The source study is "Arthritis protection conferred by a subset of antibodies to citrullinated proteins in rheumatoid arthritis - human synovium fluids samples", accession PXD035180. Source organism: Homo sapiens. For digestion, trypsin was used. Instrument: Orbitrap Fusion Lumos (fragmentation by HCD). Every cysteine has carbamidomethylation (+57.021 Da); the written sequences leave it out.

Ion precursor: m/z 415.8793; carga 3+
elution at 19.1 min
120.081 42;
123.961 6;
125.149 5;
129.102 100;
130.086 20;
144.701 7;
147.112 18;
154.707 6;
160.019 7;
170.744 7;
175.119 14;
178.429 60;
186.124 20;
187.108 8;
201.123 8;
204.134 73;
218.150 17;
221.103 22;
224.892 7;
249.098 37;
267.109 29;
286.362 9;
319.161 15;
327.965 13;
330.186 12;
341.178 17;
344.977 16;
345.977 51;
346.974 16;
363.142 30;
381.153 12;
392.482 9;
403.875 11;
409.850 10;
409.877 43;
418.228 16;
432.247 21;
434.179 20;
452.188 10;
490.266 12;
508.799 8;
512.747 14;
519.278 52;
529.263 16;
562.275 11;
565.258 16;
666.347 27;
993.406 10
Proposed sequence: EHNAKFSLDGK
P(correct): 99%
Could also be: none
Chemical formula: C54H84N16O18 | Mass error: +0.9 ppm | Matched intensity: 62% | Backbone bonds with an ion: 9 of 10 | Taxon: Homo sapiens | Precursor neutral mass: 1244.616 Da | Order not shown by the fragments: E1-H2
Fragment annotation: {"147.112": "y1 +K", "204.134": "y2 +G", "319.161": "y3 +D", "432.247": "y4 +L", "519.278": "y5 +S", "666.347": "y6 +F", "490.266": "y9^2 +NAK", "267.109": "b2 +EH", "381.153": "b3 +N", "452.188": "b4 +A", "129.102": "y1-H2O", "130.086": "y1-NH3", "186.124": "y2-H2O", "187.108": "y2-NH3", "249.098": "b2-H2O", "363.142": "b3-H2O", "434.179": "b4-H2O", "562.275": "b5-H2O", "512.747": "b9-H2O^2", "409.877": "p-H2O^3", "201.123": "int(SL)", "120.081": "imm. F"}